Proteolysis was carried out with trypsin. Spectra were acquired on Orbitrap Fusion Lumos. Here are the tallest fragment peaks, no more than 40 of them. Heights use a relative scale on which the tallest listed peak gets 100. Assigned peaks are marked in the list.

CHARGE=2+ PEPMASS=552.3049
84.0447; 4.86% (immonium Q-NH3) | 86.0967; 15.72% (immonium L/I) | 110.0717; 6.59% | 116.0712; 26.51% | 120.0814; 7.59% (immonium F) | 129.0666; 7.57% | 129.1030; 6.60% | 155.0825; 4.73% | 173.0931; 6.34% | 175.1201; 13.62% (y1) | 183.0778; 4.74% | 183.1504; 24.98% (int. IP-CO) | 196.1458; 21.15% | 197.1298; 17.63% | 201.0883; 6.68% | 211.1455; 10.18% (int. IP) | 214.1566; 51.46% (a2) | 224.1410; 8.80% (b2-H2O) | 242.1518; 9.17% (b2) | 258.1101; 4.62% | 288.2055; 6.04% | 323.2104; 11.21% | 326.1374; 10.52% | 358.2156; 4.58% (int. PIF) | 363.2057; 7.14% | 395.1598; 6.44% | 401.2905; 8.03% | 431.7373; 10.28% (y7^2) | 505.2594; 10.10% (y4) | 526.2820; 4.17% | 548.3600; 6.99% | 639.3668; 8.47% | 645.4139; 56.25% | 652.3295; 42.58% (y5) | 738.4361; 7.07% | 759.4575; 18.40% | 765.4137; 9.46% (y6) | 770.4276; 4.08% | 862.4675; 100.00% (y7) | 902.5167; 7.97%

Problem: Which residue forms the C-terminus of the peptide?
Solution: Arginine, symbol R.

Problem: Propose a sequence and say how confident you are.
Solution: QIPIFAVC[Carbamidomethyl]R, probability 0.99

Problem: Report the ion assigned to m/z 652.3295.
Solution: m/z 652.3295 corresponds to y5, i.e. the last 5 residues (FAVCR), charge 1+.

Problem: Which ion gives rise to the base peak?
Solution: Ion: y7. m/z: 862.4675. Corresponds to the last 7 residues (PIFAVCR), charge 1+.

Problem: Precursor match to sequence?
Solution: Calculated m/z: 552.3051; error: -0.4 ppm.